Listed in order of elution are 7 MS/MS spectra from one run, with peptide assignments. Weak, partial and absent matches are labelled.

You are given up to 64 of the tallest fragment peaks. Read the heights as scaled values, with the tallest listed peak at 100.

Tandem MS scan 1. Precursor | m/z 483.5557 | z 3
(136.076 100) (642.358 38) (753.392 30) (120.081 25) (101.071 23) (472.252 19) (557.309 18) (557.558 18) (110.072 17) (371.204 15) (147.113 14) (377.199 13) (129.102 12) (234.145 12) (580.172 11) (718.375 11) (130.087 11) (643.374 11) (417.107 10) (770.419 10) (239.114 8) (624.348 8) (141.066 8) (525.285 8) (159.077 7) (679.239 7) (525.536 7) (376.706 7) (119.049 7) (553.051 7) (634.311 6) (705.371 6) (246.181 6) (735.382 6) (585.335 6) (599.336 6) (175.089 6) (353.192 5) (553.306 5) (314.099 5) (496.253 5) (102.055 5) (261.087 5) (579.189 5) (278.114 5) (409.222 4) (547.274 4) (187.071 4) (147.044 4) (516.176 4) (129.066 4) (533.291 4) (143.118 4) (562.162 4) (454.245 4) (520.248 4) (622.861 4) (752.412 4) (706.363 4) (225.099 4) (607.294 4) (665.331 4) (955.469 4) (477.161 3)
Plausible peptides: {"YNTDCVQ[Ammonia-loss]GLTHSK": "long shot, 35%", "YN[Ammonia-loss]TDCVQGLTHSK": "long shot, 20%"}
Identified fragments (top candidate): y1 +K (147.113) | y2 +S (234.145) | y3 +H (371.204) | y4 +T (472.252) | y5 +L (585.335) | y6 +G (642.358) | y7 +Q[Ammonia-loss] (753.392) | y7++ (377.199) | y9 +CV (955.469) | b2 +YN (278.114) | y1-H2O (129.102) | y1-NH3 (130.087) | y3-H2O (353.192) | y4-H2O (454.245) | y6-H2O (624.348) | y7-H2O (735.382) | b2-NH3 (261.087) | b4-NH3 (477.161) | b5-H2O (579.189) | b5-NH3 (580.172) | b6-NH3 (679.239) | internal HS (225.099) | internal TH (239.114) | internal GLTH (409.222) | imm. H (110.072) | imm. Y (136.076)

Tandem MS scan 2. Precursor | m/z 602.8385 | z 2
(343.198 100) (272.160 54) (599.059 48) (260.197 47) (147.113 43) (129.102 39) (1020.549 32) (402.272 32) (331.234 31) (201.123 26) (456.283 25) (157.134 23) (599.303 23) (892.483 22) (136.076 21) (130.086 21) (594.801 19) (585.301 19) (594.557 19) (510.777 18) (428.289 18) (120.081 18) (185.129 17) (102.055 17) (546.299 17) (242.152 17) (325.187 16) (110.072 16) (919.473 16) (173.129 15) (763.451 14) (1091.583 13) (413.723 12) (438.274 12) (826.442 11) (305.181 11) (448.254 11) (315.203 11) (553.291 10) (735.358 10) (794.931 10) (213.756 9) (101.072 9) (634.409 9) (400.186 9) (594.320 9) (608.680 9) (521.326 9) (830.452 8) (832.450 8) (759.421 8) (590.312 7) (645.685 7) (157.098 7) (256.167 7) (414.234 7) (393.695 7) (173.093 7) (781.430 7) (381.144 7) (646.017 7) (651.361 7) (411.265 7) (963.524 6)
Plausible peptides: {"LAGAEELFARK": "near certain, 99%"}
Identified fragments: y1 +K (147.113) | y4 +FAR (521.326) | y5 +L (634.409) | y6 +E (763.451) | y7 +E (892.483) | y8 +A (963.524) | y9 +G (1020.549) | y9++ (510.777) | y10 +A (1091.583) | y10++ (546.299) | b2 +LA (185.129) | b3 +G (242.152) | y1-H2O (129.102) | y1-NH3 (130.086) | a2 (157.134) | p-NH3++ (594.320) | imm. E (102.055) | imm. F (120.081)

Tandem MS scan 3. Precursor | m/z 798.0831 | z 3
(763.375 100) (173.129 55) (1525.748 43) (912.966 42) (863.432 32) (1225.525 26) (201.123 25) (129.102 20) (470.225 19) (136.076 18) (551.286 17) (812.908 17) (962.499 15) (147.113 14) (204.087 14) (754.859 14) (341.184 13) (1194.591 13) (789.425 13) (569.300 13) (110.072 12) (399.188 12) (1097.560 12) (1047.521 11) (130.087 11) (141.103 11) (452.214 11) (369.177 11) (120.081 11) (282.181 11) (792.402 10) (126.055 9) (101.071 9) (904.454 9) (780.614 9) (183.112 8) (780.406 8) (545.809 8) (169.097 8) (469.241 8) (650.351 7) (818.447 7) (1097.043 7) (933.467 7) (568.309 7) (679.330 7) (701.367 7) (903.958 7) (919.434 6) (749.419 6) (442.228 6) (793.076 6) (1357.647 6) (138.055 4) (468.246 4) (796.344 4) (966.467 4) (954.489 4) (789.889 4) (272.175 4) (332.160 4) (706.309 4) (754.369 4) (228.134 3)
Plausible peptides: {"TVT[Dehydrated]NAVVTVPAYFNDSQRQATK": "likely, 75%", "T[Dehydrated]VTNAVVTVPAYFNDSQRQATK": "long shot, 5%"}
Identified fragments (top candidate): y1 +K (147.113) | y7 (818.447) | y8 +D (933.467) | y9 +N (1047.521) | y10 +F (1194.591) | y11 +Y (1357.647) | y11++ (679.330) | y13 +PA (1525.748) | y13++ (763.375) | y14++ +V (812.908) | y15++ +T (863.432) | y16++ +V (912.966) | y17++ +V (962.499) | b2 +TV (201.123) | b5 +T[Dehydrated]NA (469.241) | b6 +V (568.309) | y1-H2O (129.102) | y1-NH3 (130.087) | y13-H2O++ (754.369) | y13-NH3++ (754.859) | y16-H2O++ (903.958) | y16-NH3++ (904.454) | b2-H2O (183.112) | b5-NH3 (452.214) | b6-NH3 (551.286) | b7-NH3 (650.351) | a2 (173.129) | p-NH3+++ (792.402) | internal PA-CO (141.103) | internal PA (169.097) | internal PAY (332.160) | imm. Q (101.071) | imm. F (120.081) | imm. Y (136.076)

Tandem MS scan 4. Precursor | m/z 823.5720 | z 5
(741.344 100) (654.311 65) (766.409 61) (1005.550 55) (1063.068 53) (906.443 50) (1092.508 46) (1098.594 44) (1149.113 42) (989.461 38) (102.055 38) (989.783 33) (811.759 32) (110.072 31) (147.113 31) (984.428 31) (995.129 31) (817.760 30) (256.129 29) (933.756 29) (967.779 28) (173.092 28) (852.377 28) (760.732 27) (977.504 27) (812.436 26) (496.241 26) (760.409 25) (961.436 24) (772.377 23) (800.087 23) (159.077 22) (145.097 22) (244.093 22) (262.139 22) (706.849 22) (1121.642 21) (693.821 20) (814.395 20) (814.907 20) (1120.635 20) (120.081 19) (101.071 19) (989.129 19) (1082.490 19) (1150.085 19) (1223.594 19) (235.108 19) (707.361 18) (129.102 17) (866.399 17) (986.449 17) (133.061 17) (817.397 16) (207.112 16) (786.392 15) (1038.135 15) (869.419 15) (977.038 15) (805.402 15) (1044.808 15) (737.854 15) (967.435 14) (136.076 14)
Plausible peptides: {"TGTLTQN[Deamidated]RMTVAHMWFDNQIHEADTTEDQSGTSFDK": "likely, 70%", "TGTLTQNR[Deamidated]MTVAHMWFDNQIHEADTTEDQSGTSFDK": "long shot, 10%", "TGTLTQ[Deamidated]NRMTVAHMWFDNQIHEADTTEDQSGTSFDK": "long shot, 5%"}
Identified fragments (top candidate): y1 +K (147.113) | y2 +D (262.139) | y4 +SF (496.241) | y6 +GT (654.311) | y7 +S (741.344) | y9 +DQ (984.428) | b2 +TG (159.077) | b13++ (706.849) | b14++ +M (772.377) | b24+++ (933.756) | b25+++ +T (967.435) | b28+++ +TED (1082.490) | y1-H2O (129.102) | y8-NH3 (852.377) | imm. Q (101.071) | imm. E (102.055) | imm. H (110.072) | imm. F (120.081)

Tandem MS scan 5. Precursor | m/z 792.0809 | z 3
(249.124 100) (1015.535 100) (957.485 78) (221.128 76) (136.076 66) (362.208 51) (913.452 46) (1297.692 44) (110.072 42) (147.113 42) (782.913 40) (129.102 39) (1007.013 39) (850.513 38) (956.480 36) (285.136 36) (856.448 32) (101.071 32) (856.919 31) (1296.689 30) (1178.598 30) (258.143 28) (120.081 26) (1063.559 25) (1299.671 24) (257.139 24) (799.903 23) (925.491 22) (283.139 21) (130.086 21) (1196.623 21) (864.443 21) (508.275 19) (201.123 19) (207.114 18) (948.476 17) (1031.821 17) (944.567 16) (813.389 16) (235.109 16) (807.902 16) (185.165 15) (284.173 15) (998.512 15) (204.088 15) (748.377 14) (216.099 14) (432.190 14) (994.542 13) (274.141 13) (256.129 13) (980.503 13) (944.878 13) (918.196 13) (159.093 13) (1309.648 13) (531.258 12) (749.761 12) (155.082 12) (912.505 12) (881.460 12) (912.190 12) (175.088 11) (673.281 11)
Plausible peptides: {"TFLVWINEEDHLRVISM[Oxidation]QK": "long shot, 30%", "TFLVW[Oxidation]INEEDHLRVISMQK": "long shot, 5%"}
Identified fragments (top candidate): y1 +K (147.113) | y13++ (807.902) | y14++ +I (864.443) | y15++ +W (957.485) | y16++ +V (1007.013) | y17++ +L (1063.559) | b2 +TF (249.124) | b3 +L (362.208) | y1-H2O (129.102) | y1-NH3 (130.086) | y2-NH3 (258.143) | y15-H2O++ (948.476) | y16-NH3++ (998.512) | a2 (221.128) | imm. Q (101.071) | imm. H (110.072) | imm. F (120.081) | imm. W (159.093)

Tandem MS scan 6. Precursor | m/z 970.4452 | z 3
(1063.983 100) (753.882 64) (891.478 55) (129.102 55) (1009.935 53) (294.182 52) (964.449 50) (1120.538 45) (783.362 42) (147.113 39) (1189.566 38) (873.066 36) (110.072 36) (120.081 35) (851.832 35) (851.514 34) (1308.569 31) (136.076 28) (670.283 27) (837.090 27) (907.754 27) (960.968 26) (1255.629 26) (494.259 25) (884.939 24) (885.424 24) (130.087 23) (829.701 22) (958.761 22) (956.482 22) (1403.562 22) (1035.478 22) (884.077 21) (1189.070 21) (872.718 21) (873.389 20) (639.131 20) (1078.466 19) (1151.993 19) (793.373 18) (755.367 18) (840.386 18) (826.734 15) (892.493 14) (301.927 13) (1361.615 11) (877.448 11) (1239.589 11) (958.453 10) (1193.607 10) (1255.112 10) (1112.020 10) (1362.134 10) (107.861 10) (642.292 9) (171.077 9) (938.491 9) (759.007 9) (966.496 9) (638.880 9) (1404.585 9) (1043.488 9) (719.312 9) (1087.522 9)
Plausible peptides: {"STAGDTHLGGEDFDNRMVN[Deamidated]HFIAEFK": "likely, 80%", "STAGDTHLGGEDFDN[Deamidated]RMVNHFIAEFK": "long shot, 20%"}
Identified fragments (top candidate): y1 +K (147.113) | y2 +F (294.182) | y4 +AE (494.259) | y7 +HFI (891.478) | y12++ (753.882) | y14++ +FD (884.939) | y17++ +GED (1035.478) | y18++ +G (1063.983) | y19++ +L (1120.538) | y20++ +H (1189.070) | y21++ +T (1239.589) | y23+++ +GD (884.077) | y24+++ +A (907.754) | b7 (670.283) | b8 +L (783.362) | b9 +G (840.386) | b14 (1403.562) | b19++ (1009.935) | b20++ +H (1078.466) | b21++ +F (1151.993) | b24++ +IAE (1308.569) | y1-H2O (129.102) | y1-NH3 (130.087) | y19-NH3++ (1112.020) | b2-H2O (171.077) | a8 (755.367) | p-H2O+++ (964.449) | imm. H (110.072) | imm. F (120.081) | y20++ 13C (1189.566)

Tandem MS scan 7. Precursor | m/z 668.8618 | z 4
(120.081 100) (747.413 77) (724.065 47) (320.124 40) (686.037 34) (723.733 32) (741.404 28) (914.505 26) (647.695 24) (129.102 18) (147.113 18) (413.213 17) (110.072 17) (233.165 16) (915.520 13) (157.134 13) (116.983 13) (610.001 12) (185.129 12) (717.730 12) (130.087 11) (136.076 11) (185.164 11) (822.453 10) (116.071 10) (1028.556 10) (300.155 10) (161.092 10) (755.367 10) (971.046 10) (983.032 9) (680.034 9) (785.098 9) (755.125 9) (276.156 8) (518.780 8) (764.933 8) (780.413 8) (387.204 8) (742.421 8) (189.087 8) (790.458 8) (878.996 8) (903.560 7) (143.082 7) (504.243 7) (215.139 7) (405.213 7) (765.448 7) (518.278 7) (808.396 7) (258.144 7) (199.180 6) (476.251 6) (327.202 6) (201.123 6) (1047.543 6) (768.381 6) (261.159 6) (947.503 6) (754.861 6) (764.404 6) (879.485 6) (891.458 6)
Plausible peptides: {"GDFIALDLGGSSFRILRVQVN[Deamidated]HEK": "very likely, 85%", "GDFIALDLGGSSFRILRVQ[Deamidated]VNHEK": "long shot, 5%"}
Identified fragments (top candidate): y1 +K (147.113) | y2 +E (276.156) | y3 +H (413.213) | y6 +QVN[Deamidated] (755.367) | y16++ (914.505) | y16+++ (610.001) | y17++ +L (971.046) | y17+++ (647.695) | y18++ +D (1028.556) | y18+++ (686.037) | y19+++ +L (723.733) | y20+++ +A (747.413) | y21+++ +I (785.098) | b3 +GDF (320.124) | b5 +IA (504.243) | y1-H2O (129.102) | y1-NH3 (130.087) | y2-H2O (258.144) | a5 (476.251) | internal IA-CO (157.134) | internal IA (185.129) | internal FI-CO (233.165) | internal FI (261.159) | internal ALD (300.155) | internal VQV (327.202) | imm. H (110.072) | imm. F (120.081) | y19+++ 13C (724.065)

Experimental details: In terms of species, the sample is from Mus musculus. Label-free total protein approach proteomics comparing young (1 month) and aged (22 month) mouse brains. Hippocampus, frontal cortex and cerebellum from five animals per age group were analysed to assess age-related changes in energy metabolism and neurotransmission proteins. Sample conditions: strain: C57BL/10J; extract: SDS lysate, MED FASP LysC and trypsin digest. Proteins were digested with trypsin. How were the spectra acquired? On Q Exactive HF, using HCD.